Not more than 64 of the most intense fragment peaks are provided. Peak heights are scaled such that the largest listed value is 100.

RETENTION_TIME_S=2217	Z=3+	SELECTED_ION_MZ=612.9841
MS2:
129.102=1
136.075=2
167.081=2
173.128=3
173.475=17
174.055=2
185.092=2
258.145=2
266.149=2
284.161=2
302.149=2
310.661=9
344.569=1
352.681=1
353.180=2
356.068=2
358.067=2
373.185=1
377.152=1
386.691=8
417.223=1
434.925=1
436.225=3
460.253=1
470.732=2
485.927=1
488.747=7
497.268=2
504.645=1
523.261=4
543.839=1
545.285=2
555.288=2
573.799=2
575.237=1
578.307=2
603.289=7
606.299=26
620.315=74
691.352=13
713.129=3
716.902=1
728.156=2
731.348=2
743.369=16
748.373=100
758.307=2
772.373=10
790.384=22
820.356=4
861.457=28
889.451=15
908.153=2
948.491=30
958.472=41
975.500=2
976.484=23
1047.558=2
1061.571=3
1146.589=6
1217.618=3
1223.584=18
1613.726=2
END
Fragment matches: 523.261 y4, 620.315 y5 +P, 310.661 y5²⁺, 691.352 y6 +A, 748.373 y7 +G, 861.457 y8 +L, 948.491 y9 +S, 1047.558 y10 +V, 606.299 b5, 790.384 b7 +PS, 889.451 b8 +V, 976.484 b9 +S, 488.747 b9²⁺, 545.285 b10²⁺ +L, 1146.589 b11 +G, 573.799 b11²⁺, 1217.618 b12 +A, 603.289 y5-NH3, 302.149 y5-NH3²⁺, 731.348 y7-NH3, 772.373 b7-H2O, 386.691 b7-H2O²⁺, 436.225 b8-H2O²⁺, 958.472 b9-H2O, 578.307 a5, 167.081 internal PS-H2O, 185.092 internal PS, 258.145 internal SLG, 266.149 internal PSV-H2O, 284.161 internal PSV, 417.223 internal PYR, 136.075 Y immonium
Best candidate: SYRAQPSVSLGAPYRGQ
Estimated probability: 0.99
PTMs: none
Elemental formula: C80H125N25O25
Monoisotopic mass: 1835.9278 Da
Precursor error: +1.4 ppm
Matched intensity: 82%
Bonds covered: 8 of 16
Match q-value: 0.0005
From protein: RNA-binding protein 14 (RBM14, Q96PK6)
Position in protein: 272-288
Neutral mass: 1835.930 Da
Stretches of unproven order: S1-Q5, P6-S7, Y14-Q17

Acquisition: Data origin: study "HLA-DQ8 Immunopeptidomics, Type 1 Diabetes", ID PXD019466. The sample material stems from Homo sapiens. Sample details: material: B lymphoblastoid cells (EBV-transformed), HLA-DQ8 immunopurified peptides; extract: anti-HLA-DQ immunoaffinity, acid elution. The peptides were not produced by a protease digestion step. Recorded on Orbitrap Fusion.